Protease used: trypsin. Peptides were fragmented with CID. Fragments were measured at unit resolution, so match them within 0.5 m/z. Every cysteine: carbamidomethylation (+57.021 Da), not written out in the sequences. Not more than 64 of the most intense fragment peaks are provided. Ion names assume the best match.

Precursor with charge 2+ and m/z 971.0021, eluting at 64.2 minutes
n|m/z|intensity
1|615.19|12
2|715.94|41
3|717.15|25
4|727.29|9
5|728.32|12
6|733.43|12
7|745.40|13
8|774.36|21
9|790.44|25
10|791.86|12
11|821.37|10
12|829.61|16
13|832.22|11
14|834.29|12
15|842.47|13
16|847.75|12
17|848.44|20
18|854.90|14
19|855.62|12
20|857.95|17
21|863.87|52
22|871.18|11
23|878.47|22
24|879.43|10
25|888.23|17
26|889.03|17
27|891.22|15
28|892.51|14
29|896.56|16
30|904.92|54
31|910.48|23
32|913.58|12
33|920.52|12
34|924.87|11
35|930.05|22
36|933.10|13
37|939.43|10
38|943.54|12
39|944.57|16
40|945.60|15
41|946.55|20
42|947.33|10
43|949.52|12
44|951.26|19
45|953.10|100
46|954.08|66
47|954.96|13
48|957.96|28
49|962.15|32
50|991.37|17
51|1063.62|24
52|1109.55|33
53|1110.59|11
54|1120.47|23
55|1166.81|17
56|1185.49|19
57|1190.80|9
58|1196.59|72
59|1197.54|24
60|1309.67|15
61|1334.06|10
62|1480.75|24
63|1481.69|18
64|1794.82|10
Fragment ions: b7-17 728.32; y6 733.43; b7 745.40; y14^2 790.44; y15^2 863.87; y16^2 920.52; y8 946.55; precursor-18^2 962.15; y9 1109.55; y9+i 1110.59; y10 1196.59; y10+i 1197.54; y11 1309.67; y13 1480.75; y13+i 1481.69; b16 1794.82
Ranked matches:
#1 TLFVGNLSYNVETEQVK (0.99)
Molecular formula: C87H137N21O29
Calculated mass: 1939.9891 Da
Precursor error: +0.3 ppm
Matched intensity: 29%
Precursor neutral mass: 1939.990 Da